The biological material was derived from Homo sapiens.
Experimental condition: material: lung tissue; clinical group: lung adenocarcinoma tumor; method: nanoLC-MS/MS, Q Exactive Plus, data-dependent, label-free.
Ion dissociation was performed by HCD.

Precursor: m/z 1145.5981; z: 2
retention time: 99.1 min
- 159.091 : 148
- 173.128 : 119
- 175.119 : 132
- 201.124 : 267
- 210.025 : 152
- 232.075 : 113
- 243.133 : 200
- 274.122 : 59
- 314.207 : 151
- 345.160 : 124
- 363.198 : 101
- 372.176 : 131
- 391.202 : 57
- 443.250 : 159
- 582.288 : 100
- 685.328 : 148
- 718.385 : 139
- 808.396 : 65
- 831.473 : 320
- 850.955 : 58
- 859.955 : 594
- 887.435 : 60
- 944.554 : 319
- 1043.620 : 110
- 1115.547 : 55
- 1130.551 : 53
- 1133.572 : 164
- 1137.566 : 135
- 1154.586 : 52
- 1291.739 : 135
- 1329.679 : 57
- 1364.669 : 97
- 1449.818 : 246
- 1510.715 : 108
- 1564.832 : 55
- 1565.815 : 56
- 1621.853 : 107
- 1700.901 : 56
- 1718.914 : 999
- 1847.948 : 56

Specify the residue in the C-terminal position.
Arginine, written R.

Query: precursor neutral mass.
Take the m/z, subtract 1.00728, multiply what remains by 2, and you get 2289.182 Da.

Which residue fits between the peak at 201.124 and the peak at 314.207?
Gap: 113.083 | Match: leucine or isoleucine (L/I) | Residue mass: 113.084

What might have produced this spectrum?
SLLEEPGN(+0.98)GTFTVILNQLTSR
Match confidence: 99%
Lower-ranked matches: none close

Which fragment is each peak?
173.13 [a2+], 175.12 [y1+], 201.12 [b2+], 243.13 [int(LE)], 314.21 [b3+], 363.20 [y3+], 372.18 [int(LEE)], 443.25 [b4+], 718.39 [y6+], 831.47 [y7+], 850.96 [y16-H2O++], 859.96 [y16++], 944.55 [y8+], 1043.62 [y9+], 1291.74 [y11+], 1449.82 [y13+], 1564.83 [y14+], 1621.85 [y15+], 1700.90 [y16-H2O+], 1718.91 [y16+], 1847.95 [y17+]

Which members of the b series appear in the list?
b2, b3 and b4.

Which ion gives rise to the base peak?
m/z 1718.914 represents y16+, namely the last 16 residues (PGNGTFTVILNQLTSR), charge 1+.

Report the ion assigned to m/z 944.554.
m/z 944.554: y8+, the last 8 residues (ILNQLTSR), charge 1+.